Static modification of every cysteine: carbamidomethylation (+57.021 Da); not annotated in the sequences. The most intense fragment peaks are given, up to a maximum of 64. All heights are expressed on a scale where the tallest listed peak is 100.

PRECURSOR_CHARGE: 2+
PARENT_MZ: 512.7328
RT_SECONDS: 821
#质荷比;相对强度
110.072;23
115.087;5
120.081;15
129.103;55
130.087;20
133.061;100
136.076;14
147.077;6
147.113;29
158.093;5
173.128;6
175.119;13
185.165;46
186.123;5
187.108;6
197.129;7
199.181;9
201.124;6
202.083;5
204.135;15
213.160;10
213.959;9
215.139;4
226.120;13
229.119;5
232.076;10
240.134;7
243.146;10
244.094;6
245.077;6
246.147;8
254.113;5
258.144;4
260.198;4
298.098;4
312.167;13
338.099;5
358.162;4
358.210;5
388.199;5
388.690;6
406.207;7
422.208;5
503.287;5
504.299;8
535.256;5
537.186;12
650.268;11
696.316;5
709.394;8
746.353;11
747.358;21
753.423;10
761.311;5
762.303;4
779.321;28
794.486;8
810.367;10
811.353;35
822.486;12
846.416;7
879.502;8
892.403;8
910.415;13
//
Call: NKYEDEIN
How sure: 0.99
Molecular formula: C43H65N11O18; Matched intensity: 32%; Bond coverage: 7 of 7; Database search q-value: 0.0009; Precursor neutral mass: 1023.451 Da; Specificity: one end was not made by the enzyme
What each peak is:
- 133.061: y1
- 136.076: imm Y
- 226.120: b2-NH3
- 229.119: y2-NH3
- 243.146: b2
- 246.147: y2
- 358.162: y3-NH3
- 388.199: b3-H2O
- 406.207: b3
- 535.256: b4
- 537.186: YEDE internal
- 650.268: b5
- 761.311: b6-H2O
- 762.303: b6-NH3
- 779.321: b6
- 892.403: b7
- 910.415: y7

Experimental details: Sample organism: Danio rerio. Experimental condition: material: gastrointestinal tract. For digestion, trypsin was used. Acquired on Q Exactive HF with HCD.